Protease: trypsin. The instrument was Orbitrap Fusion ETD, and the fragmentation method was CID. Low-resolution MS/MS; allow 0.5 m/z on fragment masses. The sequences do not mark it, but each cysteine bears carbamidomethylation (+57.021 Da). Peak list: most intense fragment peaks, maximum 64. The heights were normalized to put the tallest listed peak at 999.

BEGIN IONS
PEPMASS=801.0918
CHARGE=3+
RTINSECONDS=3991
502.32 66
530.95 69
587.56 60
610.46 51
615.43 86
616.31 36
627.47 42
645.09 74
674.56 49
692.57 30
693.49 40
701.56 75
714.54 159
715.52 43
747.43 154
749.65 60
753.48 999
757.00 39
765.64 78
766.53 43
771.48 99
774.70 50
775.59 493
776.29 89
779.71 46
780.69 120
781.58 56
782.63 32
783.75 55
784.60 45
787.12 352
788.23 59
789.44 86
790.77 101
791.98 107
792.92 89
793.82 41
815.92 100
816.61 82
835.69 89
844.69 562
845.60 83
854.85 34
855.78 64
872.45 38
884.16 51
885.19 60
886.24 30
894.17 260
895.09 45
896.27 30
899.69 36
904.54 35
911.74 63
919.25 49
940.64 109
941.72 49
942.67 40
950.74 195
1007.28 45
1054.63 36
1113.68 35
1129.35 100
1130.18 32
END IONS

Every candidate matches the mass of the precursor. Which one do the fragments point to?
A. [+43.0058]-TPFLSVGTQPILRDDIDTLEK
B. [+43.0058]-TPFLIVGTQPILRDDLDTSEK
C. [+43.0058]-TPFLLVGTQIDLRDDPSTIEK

Select C ([+43.0058]-TPFLLVGTQIDLRDDPSTIEK). Totals of matched b and y ions: 6 for A, 16 for B and 21 for C.

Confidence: good
Assignments: y20^3 or b7-H2O = 753.48 | y15^2 = 844.69 | y16^2 = 894.17 | y17^2 = 950.74 | b6 = 714.54 | y20^2 = 1129.35 | y14^2 = 815.92 | b7 = 771.48 | y15-H2O^2 = 835.69 | y7 = 789.44 | b5 = 615.43 | y12^2 = 701.56 | b4 = 502.32 | y6 = 674.56 | b6+i = 715.52 | b8 = 872.45 | b5+i = 616.31 | b10 = 1113.68